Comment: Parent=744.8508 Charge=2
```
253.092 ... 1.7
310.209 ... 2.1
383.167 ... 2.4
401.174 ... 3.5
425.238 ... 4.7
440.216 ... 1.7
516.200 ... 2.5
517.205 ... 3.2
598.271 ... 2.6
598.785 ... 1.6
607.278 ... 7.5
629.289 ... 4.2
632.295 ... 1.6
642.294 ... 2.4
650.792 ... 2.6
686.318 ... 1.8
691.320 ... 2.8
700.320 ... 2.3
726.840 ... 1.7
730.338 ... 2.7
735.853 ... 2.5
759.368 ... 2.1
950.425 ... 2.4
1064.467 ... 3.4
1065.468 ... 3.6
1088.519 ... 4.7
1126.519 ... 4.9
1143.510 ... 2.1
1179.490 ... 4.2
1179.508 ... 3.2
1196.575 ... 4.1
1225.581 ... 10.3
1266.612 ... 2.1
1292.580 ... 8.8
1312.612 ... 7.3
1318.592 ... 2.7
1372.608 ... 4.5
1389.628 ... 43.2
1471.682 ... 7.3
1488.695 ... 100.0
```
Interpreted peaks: 401.174 (y4); 516.200 (y5); 629.289 (y6); 730.338 (y7); 950.425 (y9); 1064.467 (y11); 1179.490 (y12); 1292.580 (y13); 1389.628 (y14); 310.209 (b3); 425.238 (b4); 759.368 (b8); 1088.519 (b11); 1225.581 (b12); 1312.612 (b13); 700.320 (b14^2); 383.167 (y4-H2O); 686.318 (y14-H2O^2); 691.320 (b14-H2O^2); 735.853 (precursor-H2O^2); 1488.695 (precursor); 253.092 (int DH); 440.216 (int PLDGG); 1065.468 (y11 iso1)
Peptide: VPLDGGGYTIDHSSA (firm, 99%)
Error: -1.5 ppm
Explained intensity: 81%
Cleavages seen: 12 of 14
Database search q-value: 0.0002
Neutral mass: 1487.687 Da

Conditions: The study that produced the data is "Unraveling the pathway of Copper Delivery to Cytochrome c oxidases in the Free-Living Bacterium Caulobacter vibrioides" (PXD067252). The sample derives from Caulobacter vibrioides NA1000. Experimental condition: strain: NA1000; material: whole cells. Cleavage enzyme: trypsin. The mass spectrometer was timsTOF Pro.